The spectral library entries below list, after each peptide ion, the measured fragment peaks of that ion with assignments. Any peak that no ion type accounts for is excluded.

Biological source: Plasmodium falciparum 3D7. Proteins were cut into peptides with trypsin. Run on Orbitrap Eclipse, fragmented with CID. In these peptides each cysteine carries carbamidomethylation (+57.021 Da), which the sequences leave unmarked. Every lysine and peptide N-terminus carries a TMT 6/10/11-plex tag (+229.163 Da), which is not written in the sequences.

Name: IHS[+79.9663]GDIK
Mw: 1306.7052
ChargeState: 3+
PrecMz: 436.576
mass: [230.170, 240.660, 245.184, 275.171, 303.682, 315.260, 324.160, 343.255, 352.670, 361.195, 365.719, 376.276, 410.184, 417.738, 430.573, 434.248, 466.726, 480.314, 489.360, 586.377, 604.387, 661.408, 721.383, 730.430, 819.360]
abundance: [7, 5, 1, 4, 16, 1, 4, 5, 2, 100, 5, 76, 58, 9, 1, 3, 8, 11, 44, 1, 10, 3, 9, 3, 3]
annotation: ["tag ion", "b2++", "y2++", "b3-H3PO4++", "b4-H3PO4++", "a1", "b3++", "b1", "b4++", "b5-H3PO4++", "y5-H3PO4++", "y1", "b5++", "b6-H3PO4++", "precursor-H2O+++", "y6-H3PO4++", "b6++", "b2", "y2", "y3-H2O", "y3", "y4", "b5-H3PO4", "y5-H3PO4", "b5"]
Assignment confidence: very high

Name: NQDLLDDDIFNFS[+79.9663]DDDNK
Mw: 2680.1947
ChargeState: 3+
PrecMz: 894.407
mass: [376.276, 490.319, 526.250, 575.235, 583.271, 587.298, 605.347, 632.259, 656.805, 696.786, 697.281, 700.385, 705.793, 720.371, 762.338, 813.468, 835.398, 877.371, 904.417, 928.494, 934.874, 985.379, 1002.399, 1043.521, 1051.492, 1149.469, 1158.549, 1165.533, 1253.621, 1263.510, 1271.634, 1312.603, 1410.577, 1418.703, 1532.742]
abundance: [27, 17, 15, 12, 21, 12, 12, 19, 16, 8, 17, 25, 49, 9, 12, 42, 19, 12, 10, 13, 8, 7, 70, 12, 19, 26, 63, 17, 10, 30, 100, 9, 12, 59, 19]
annotation: ["y1", "y2", "y7-H3PO4++", "y7++", "y8-H3PO4++", "b3", "y3", "y8++", "y9-H3PO4++", "y9-H2O++", "y9-NH3++", "b4", "y9++", "y4", "y10++", "b5", "y5", "y12++", "y6-H3PO4", "b6", "y13++", "y6-NH3", "y6", "b7", "y7-H3PO4", "y7", "b8", "y8-H3PO4", "b9-H2O", "y8", "b9", "y9-H3PO4", "y9", "b10", "b11"]
Assignment confidence: very high